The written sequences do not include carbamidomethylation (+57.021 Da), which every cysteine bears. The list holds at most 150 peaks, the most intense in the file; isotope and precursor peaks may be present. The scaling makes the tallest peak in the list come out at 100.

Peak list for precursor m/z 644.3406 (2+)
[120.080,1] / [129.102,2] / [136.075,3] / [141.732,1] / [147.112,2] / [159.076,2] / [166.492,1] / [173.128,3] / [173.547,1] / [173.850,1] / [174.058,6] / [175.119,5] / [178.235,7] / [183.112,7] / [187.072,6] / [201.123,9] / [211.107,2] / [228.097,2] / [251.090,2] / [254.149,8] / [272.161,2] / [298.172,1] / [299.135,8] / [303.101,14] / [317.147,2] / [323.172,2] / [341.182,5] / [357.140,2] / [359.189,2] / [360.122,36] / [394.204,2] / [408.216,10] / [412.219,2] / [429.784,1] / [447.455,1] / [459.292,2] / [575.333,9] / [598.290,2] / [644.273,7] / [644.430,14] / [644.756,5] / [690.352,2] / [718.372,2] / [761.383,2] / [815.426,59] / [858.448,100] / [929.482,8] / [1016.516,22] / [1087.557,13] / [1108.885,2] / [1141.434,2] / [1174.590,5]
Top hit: LSASAPADTWLR - almost certain, 99%
Modified residues: none | Molecular formula: C57H90N16O18 | Precursor mass error: +3.7 ppm | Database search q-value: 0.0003 | Protein match: protein-serine/threonine phosphatase (LOC113506997, A0A7E5WXT2) | Residues: 830-841 | Taxon: Trichoplusia ni | Precursor neutral mass: 1286.667 Da
Identified fragments:
| m/z | ion |
|---|---|
| 175.119 | y1 |
| 575.333 | y4 |
| 690.352 | y5 |
| 761.383 | y6 |
| 858.448 | y7 |
| 929.482 | y8 |
| 1016.516 | y9 |
| 1087.557 | y10 |
| 1174.590 | y11 |
| 201.123 | b2 |
| 272.161 | b3 |
| 359.189 | b4 |
| 183.112 | b2-H2O |
| 254.149 | b3-H2O |
| 341.182 | b4-H2O |
| 412.219 | b5-H2O |
| 173.128 | a2 |
| 159.076 | int(SA) |
| 187.072 | int(AD) |
| 317.147 | int(SASA) |

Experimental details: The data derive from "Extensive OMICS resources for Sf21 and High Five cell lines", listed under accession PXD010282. Species listed for the study: Spodoptera frugiperda and Trichoplusia ni. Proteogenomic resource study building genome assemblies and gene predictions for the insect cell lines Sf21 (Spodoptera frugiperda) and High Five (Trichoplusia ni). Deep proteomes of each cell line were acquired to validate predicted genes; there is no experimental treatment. Sample details: strain: High Five; material: cells; extract: tryptic peptides, high pH reversed-phase prefractionated; method: MaxQuant Andromeda peak list, HCD FTMS. Enzymatic digestion was performed using trypsin. The peak lists were processed by MaxQuant, which moves fragments of known charge to their 1+ m/z.